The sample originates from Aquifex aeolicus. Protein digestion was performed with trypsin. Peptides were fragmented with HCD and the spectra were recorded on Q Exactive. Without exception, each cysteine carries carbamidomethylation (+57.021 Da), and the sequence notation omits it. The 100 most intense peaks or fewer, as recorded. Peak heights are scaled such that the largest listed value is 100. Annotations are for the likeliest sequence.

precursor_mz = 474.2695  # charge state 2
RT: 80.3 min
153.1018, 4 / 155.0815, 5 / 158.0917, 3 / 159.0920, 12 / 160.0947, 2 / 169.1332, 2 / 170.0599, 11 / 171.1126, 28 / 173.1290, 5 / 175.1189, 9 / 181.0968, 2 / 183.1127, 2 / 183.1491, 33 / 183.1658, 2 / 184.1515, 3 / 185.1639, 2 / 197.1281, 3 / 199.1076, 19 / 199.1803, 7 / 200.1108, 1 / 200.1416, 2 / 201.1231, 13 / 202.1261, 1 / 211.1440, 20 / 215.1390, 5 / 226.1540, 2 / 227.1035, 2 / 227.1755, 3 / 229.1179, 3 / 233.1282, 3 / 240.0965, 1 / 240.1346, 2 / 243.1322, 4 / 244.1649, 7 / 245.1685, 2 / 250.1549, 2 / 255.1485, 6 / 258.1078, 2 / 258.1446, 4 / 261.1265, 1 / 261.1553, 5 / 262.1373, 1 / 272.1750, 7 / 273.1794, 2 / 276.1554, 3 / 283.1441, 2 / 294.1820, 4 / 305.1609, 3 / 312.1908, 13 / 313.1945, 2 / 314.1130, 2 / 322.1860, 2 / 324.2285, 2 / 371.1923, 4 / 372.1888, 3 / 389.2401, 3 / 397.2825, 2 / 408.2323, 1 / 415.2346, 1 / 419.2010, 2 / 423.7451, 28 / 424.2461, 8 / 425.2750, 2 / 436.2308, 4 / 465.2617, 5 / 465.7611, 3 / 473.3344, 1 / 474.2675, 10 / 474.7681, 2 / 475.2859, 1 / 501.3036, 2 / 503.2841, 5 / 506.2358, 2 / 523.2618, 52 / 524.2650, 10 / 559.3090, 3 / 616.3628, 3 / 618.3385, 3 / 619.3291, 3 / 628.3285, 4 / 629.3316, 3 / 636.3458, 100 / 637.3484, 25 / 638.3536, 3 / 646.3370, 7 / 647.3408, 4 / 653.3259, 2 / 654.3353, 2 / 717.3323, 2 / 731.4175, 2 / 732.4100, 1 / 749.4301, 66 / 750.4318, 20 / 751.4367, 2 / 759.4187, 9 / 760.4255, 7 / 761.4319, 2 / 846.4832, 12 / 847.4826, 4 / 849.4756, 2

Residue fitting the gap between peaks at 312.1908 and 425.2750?
A difference of 113.0842 is observed; it matches leucine or isoleucine (L/I), residue mass 113.0841.

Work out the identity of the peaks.
y1 +R = 175.12; y2 +F = 322.19; y3 +N = 436.23; y4 +S = 523.26; y4(2+) = 262.14; y5 +I = 636.35; y6 +I = 749.43; y7 +P = 846.48; y7(2+) = 423.75; b2 +TP = 199.11; b3 +I = 312.19; b4 +I = 425.28; y1-NH3 = 158.09; y2-NH3 = 305.16; y3-NH3 = 419.20; y4-NH3 = 506.24; y5-H2O = 618.34; y6-H2O = 731.42; y6-NH3 = 732.41; y7-NH3(2+) = 415.23; b2-H2O = 181.10; b3-H2O = 294.18; a2 = 171.11; a4 = 397.28; precursor-H2O(2+) = 465.26; precursor(2+) = 474.27; internal IS-CO = 173.13; internal IS-H2O = 183.11; internal PI-CO = 183.15; internal II-CO = 199.18; internal IS = 201.12; internal PI = 211.14; internal II = 227.18; internal PII = 324.23; internal PI-CO M+1 = 184.15; b2 M+1 = 200.11; internal IS M+1 = 202.13; b3 M+1 = 313.19; y7(2+) M+1 = 424.25; precursor-H2O(2+) M+1 = 465.76; precursor(2+) M+1 = 474.77; y4 M+1 = 524.27; y5 M+1 = 637.35; y5 M+2 = 638.35; y6 M+1 = 750.43; y6 M+2 = 751.44; y7 M+1 = 847.48

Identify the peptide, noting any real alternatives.
TPIISNFR (firm, 99%)

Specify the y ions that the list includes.
y1, y2, y3, y4, y5, y6 and y7.

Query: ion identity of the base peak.
The ion y5 gives the peak at m/z 636.3458; it corresponds to the last 5 residues (ISNFR), charge 1+.

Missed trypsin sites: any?
None.

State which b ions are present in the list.
b2, b3 and b4.